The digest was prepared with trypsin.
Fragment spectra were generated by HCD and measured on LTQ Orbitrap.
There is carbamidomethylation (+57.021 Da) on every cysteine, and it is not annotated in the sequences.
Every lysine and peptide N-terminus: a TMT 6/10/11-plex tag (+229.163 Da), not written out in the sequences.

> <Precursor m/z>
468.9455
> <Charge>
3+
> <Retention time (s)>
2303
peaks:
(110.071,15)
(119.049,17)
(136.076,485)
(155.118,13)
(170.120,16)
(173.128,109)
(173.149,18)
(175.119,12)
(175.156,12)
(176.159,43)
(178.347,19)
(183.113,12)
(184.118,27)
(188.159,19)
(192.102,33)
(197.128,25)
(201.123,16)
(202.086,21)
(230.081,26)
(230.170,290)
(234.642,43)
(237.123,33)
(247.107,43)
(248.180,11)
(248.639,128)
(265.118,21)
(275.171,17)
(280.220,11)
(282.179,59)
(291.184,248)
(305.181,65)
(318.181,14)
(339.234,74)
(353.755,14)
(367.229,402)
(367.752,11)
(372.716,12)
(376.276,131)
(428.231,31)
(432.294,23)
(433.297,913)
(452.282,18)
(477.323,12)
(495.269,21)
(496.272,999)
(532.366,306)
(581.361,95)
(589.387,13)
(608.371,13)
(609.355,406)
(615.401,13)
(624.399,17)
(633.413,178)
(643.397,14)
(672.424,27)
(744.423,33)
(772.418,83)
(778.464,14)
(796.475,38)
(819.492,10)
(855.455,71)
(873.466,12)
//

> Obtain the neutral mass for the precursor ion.
Computed: 1403.815 Da. Method: (m/z − 1.00728) × 3.

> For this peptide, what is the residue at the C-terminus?
Lysine, written K.

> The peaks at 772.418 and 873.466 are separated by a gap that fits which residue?
The spacing of 101.048 matches threonine (T), whose residue mass is 101.048.

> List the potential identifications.
HEIYTVGK (prob. 99%)

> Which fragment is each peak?
imm H = 110.071; imm Y = 136.076; int(TV-CO) = 173.128; int(TV-H2O) = 183.113; b(1)++ = 184.118; int(TV) = 201.123; tag ion = 230.170; int(YT-CO) = 237.123; int(YT-H2O) = 247.107; b(2)++ = 248.639; int(YT) = 265.118; b(3)++ = 305.181; a(1)+ = 339.234; b(1)+ = 367.229; y(1)+ = 376.276; b(5)-H2O++ = 428.231; y(2)+ = 433.297; b(2)+ = 496.272; y(3)+ = 532.366; a(3)+ = 581.361; b(3)+ = 609.355; y(4)-H2O+ = 615.401; y(4)+ = 633.413; a(4)+ = 744.423; b(4)+ = 772.418; y(5)-H2O+ = 778.464; y(5)+ = 796.475; b(5)-H2O+ = 855.455; b(5)+ = 873.466

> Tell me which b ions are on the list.
b1, b2, b3, b4 and b5.

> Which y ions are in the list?
y1, y2, y3, y4 and y5.

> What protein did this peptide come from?
Large ribosomal subunit protein uL30 (RPL7, P18124, Homo sapiens), residues 192 to 199 (other genes whose proteins hold it: 1).